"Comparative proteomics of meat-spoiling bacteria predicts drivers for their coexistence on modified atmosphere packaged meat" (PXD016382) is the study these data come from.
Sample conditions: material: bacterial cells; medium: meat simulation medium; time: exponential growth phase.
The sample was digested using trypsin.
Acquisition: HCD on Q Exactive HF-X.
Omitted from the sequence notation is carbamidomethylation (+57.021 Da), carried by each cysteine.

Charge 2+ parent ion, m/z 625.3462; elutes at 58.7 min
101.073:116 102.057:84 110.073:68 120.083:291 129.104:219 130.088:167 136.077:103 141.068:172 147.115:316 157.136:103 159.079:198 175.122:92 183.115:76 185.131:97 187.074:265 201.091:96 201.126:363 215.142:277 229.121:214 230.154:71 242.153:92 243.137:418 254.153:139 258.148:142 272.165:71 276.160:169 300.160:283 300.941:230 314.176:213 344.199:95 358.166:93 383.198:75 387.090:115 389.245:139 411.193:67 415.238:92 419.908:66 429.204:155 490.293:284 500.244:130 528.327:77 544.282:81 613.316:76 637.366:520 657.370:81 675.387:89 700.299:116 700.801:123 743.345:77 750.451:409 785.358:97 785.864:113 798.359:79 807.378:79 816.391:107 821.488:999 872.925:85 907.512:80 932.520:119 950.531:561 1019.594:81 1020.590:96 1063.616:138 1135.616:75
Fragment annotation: 147.115 = y1 +K, 276.160 = y2 +E, 389.245 = y3 +I, 490.293 = y4 +T, 637.366 = y5 +F, 750.451 = y6 +L, 821.488 = y7 +A, 950.531 = y8 +E, 1063.616 = y9 +L, 187.074 = b2 +AD, 300.160 = b3 +L, 429.204 = b4 +E, 500.244 = b5 +A, 129.104 = y1-H2O, 130.088 = y1-NH3, 258.148 = y2-H2O, 932.520 = y8-H2O, 411.193 = b4-H2O, 159.079 = a2, 272.165 = a3, 157.136 = int(AL-CO), 185.131 = int(AL), 201.091 = int(EA), 201.126 = int(DL-CO), 215.142 = int(TI), 229.121 = int(DL), 243.137 = int(LE), 314.176 = int(LEA), 358.166 = int(DLE), 102.057 = E immonium, 120.083 = F immonium
Putative IDs: {"ADLEALFTIEK": "high"}
Modified residues: none | Elemental formula: C57H92N12O19 | Calculated mass: 1248.6602 Da | Mass error: +14.1 ppm | Matched intensity: 70% | Backbone bonds with an ion: 9 of 10 | Source protein: DNA repair protein RecN (recN, A0A2X0RGG1) | Location: 62-72 | Order taken from the database: A1-D2